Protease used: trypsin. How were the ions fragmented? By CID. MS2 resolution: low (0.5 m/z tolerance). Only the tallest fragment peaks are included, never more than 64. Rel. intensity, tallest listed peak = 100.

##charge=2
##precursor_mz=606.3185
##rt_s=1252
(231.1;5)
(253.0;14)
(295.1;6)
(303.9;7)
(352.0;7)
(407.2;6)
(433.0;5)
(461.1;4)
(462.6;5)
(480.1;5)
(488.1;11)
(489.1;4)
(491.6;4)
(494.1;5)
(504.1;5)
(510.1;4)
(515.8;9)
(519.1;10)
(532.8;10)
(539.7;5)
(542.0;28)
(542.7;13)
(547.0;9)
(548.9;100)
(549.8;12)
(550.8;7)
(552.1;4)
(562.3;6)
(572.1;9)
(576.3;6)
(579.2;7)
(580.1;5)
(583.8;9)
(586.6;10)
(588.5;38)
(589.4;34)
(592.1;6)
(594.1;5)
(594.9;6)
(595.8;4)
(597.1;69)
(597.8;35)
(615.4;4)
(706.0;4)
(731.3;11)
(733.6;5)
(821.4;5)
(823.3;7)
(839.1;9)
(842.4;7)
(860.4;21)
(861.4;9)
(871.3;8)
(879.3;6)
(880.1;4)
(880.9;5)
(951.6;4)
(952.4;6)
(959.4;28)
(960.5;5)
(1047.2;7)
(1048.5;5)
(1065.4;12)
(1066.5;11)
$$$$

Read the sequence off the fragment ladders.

Precursor: m/z 606.3185; charge: 2+; neutral mass: 1210.622 Da.

y ladder as read from the C-terminus, with water plus a proton (19.018) as the base:
y 488.1: +469.1 = a gap (residues unknown)
y 731.3: +243.2 = a gap consistent with D + K/Q, or E + N, or G + W, or R + S
y 860.4: +129.1 = E
y 959.4: +99.0 = V
Spacing between the final y ion and MH+: 252.2 = a gap consistent with D + H

b series read N-terminus first; origin at a proton (1.007):
b2 253.0: +252.0 = a gap consistent with D + H
b3 352.0: +99.0 = V
b 839.1: +487.1 = a gap (residues unknown)
b 952.4: +113.3 = L/I
b 1065.4: +113.0 = L/I
Step from the final b ion to the whole peptide (MH+ - H2O): 128.2 = K/Q

Joining the ladders at b 839.1 and y 488.1: 114.6 = D

From these steps alone: [252.0 Da]VE[243.2 Da]DLL(K/Q). I and L are not distinguished.

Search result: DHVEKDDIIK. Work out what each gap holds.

- DH: calculated 252.086, observed 252.0
- KD: calculated 243.122, observed 243.2
Its calculated mass is 1210.619 Da, and the precursor gives 1210.622.

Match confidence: confident
Marked peaks: 253.0 = b2, 352.0 = b3, 480.1 = y8(2+), 488.1 = y4, 489.1 = y4 iso1, 548.9 = y9(2+), 597.1 = precursor-18(2+), 731.3 = y6, 839.1 = b7, 842.4 = y7-18, 860.4 = y7, 861.4 = y7 iso1, 952.4 = b8, 959.4 = y8, 960.5 = y8 iso1, 1065.4 = b9